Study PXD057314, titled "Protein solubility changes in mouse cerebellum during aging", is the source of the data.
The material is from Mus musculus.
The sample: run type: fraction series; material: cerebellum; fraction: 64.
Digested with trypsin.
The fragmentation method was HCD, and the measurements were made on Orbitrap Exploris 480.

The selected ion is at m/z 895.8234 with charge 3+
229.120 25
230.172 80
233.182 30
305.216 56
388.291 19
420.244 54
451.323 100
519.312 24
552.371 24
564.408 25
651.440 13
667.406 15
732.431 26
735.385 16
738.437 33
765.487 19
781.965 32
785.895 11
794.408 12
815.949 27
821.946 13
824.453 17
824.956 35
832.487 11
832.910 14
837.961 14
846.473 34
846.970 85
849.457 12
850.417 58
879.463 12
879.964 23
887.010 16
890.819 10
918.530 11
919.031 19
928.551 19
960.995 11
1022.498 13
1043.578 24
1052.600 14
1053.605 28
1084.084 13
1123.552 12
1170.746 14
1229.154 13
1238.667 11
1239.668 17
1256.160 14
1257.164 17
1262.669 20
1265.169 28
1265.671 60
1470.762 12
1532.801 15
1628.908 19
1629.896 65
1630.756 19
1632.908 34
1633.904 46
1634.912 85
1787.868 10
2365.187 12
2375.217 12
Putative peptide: (tmtpro)-DVSEDTATSK(tmtpro)DYNSLK(tmtpro)
How sure: 99%
Other possibilities: none
Mods: a TMTpro tag on the N-terminus, a TMTpro tag on K10 and a TMTpro tag on K16
Formula: C97[13C]21H192N22[15N]6O41
Theoretical neutral mass: 2684.4326 Da
Precursor error: +5.9 ppm
Explained intensity: 36%
Cleavages seen: 13 of 15
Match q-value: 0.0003
Protein: RalBP1-associated Eps domain-containing protein 2 (Reps2, Q80XA6)
Protein positions: 426-441
Species: Mus musculus
Observed mass: 2684.448 Da
Order taken from the database: S3-E4, T6-A7
Fragment annotation:
229.120 25 none
230.172 80 none
233.182 30 none
305.216 56 whole tag
388.291 19 none
420.244 54 b1
451.323 100 y1
519.312 24 b2
552.371 24 none
564.408 25 y2
651.440 13 y3
667.406 15 none
732.431 26 none
735.385 16 b4
738.437 33 y7^2
765.487 19 y4
781.965 32 y8^2
785.895 11 none
794.408 12 none
815.949 27 none
821.946 13 b10^2
824.453 17 none
824.956 35 none
832.487 11 y9^2
832.910 14 none
837.961 14 none
846.473 34 none
846.970 85 none
849.457 12 none
850.417 58 b5
879.463 12 b11^2
879.964 23 b11^2 13C
887.010 16 none
890.819 10 none
918.530 11 y11^2
919.031 19 y11^2 13C
928.551 19 y5
960.995 11 b12^2
1022.498 13 b7
1043.578 24 y6
1052.600 14 none
1053.605 28 none
1084.084 13 y14^2
1123.552 12 b8
1170.746 14 none
1229.154 13 none
1238.667 11 none
1239.668 17 none
1256.160 14 none
1257.164 17 none
1262.669 20 none
1265.169 28 none
1265.671 60 none
1470.762 12 none
1532.801 15 none
1628.908 19 none
1629.896 65 none
1630.756 19 none
1632.908 34 none
1633.904 46 none
1634.912 85 none
1787.868 10 none
2365.187 12 none
2375.217 12 none